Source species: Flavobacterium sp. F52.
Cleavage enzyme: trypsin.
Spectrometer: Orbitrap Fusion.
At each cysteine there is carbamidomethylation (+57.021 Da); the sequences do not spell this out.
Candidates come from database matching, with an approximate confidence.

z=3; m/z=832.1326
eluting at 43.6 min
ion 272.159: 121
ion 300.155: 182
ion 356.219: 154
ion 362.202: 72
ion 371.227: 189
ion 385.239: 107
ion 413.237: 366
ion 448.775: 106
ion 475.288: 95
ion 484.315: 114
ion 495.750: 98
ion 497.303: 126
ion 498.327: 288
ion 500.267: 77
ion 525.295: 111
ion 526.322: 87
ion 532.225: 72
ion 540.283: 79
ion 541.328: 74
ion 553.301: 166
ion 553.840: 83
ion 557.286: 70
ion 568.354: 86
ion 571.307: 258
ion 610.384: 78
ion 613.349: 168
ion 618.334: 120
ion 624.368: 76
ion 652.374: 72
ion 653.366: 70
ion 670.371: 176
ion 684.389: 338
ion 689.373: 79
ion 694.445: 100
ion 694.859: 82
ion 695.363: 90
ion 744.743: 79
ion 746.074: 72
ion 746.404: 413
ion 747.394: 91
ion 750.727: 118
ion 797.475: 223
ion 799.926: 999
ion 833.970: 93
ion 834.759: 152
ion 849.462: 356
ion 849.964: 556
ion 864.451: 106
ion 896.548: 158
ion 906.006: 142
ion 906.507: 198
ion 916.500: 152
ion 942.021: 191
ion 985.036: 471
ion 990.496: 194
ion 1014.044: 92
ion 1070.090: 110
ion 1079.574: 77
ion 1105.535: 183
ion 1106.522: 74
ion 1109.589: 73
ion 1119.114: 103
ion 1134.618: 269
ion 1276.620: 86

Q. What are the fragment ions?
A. 362.202 y3; 475.288 y4; 990.496 y9; 495.750 y9++; 1105.535 y10; 694.859 y13++; 799.926 y15++; 849.462 y16++; 906.006 y17++; 985.036 y19++; 1070.090 y21++; 1134.618 y22++; 356.219 b3; 413.237 b4; 526.322 b5; 613.349 b6; 684.389 b7; 797.475 b8; 896.548 b9; 498.327 a5; 272.159 int. LSA; 300.155 int. IEG; 371.227 int. SAIV; 695.363 y13++ M+1; 849.964 y16++ M+1; 906.507 y17++ M+1

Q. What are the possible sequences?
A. LIEGLSAIVPIIAVDGGTYHITNK
Confidence in the match: almost certain
Alternative assignments: none

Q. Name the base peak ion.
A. m/z 799.926 represents y15++, namely the last 15 residues (PIIAVDGGTYHITNK), charge 2+.

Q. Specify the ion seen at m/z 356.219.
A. That's b3 at m/z 356.219, in other words the first 3 residues (LIE), charge 1+.